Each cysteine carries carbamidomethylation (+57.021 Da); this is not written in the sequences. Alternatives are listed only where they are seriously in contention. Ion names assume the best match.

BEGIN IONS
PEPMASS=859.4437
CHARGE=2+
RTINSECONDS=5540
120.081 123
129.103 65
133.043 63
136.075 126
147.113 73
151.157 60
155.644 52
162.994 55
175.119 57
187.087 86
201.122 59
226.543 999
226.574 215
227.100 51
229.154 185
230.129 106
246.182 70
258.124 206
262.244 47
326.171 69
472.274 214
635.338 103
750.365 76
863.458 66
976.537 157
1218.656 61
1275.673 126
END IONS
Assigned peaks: y1 147.113 | y2 246.182 | y4 472.274 | y5 635.338 | y6 750.365 | y7 863.458 | y8 976.537 | y10 1218.656 | y11 1275.673 | b2 258.124 | y1-H2O 129.103 | y2-NH3 229.154 | a2 230.129 | internal PEV 326.171 | imm Y 136.075
Proposed peptide: AWGQGLELLDYPEVK (confidence 0.99)
Mods: none
Monoisotopic mass: 1716.8723 Da
Mass error: +0.3 ppm
Bonds covered: 10 of 14
Protein match: DUF4438 domain-containing protein (CBS1_09880, A0AAE5XDD6)
Residues: 143-157
Taxon: Fervidobacterium changbaicum
Order not shown by the fragments: A1-W2, G3-Q4, L6-E7, P12-E13

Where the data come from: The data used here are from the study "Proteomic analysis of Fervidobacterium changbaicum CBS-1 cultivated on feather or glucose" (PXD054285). The sample material stems from Fervidobacterium changbaicum. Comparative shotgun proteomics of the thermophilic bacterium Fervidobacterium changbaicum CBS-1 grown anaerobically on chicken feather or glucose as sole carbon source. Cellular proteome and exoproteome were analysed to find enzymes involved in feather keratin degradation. Conditions of this sample: strain: CBS-1; genome: CP026721. The proteins had been digested by trypsin. Measurements were performed with Orbitrap Exploris 480 as the instrument.